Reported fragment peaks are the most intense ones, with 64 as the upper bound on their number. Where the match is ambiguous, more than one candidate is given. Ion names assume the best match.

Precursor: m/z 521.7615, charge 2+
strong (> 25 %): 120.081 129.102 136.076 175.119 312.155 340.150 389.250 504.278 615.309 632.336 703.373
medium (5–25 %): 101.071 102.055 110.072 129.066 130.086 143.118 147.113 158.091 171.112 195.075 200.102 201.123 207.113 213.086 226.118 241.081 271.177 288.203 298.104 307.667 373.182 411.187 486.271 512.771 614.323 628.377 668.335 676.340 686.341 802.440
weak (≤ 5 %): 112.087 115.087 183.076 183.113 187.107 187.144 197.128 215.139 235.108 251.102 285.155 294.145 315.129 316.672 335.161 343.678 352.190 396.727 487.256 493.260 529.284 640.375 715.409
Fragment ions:
- y1+ +R, 175.119
- y2+ +L, 288.203
- y3+ +T, 389.250
- y4+ +D, 504.278
- y5+ +Q, 632.336
- y5++, 316.672
- y6+ +A, 703.373
- y6++, 352.190
- y7+ +V, 802.440
- b2+ +[-17.0265]-QE, 241.081
- b3+ +V, 340.150
- b4+ +A, 411.187
- y1-NH3+, 158.091
- y2-NH3+, 271.177
- y4-H2O+, 486.271
- y4-NH3+, 487.256
- y5-H2O+, 614.323
- y5-NH3+, 615.309
- y5-H2O++, 307.667
- y6-NH3+, 686.341
- y6-NH3++, 343.678
- a2+, 213.086
- a3+, 312.155
- int VA-CO, 143.118
- int VA, 171.112
- int TL-CO, 187.144
- int TL-H2O, 197.128
- int AQ, 200.102
- int TL, 215.139
- int AQD, 315.129
- imm. Q, 101.071
- imm. E, 102.055
- imm. R-NH3, 112.087
Sequence: [-17.0265]-QEVAQDTLR
Confidence: 0.99
Mods: cyclisation to pyroglutamate on the N-terminus
Chemical formula: C43H71N13O17
Calculated mass: 1041.5091 Da
Error: -0.6 ppm
Matched intensity: 73%
Backbone bonds with an ion: 7 of 8
Protein: Torsin-1A-interacting protein 2 (Tor1aip2, Q8BYU6)
Protein positions: 232-240
Precursor neutral mass: 1041.508 Da
Stretches of unproven order: Q1-E2

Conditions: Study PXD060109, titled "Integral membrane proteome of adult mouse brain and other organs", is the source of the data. Derived from Mus musculus. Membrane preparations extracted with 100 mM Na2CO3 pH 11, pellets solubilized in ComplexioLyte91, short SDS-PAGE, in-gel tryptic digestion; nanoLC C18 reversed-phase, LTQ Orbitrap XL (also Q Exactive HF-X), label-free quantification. Sample details: genotype: wild type; material: intestine; extract: integral membrane fraction (carbonate-extracted); time: adult. Digestion of the proteins employed trypsin.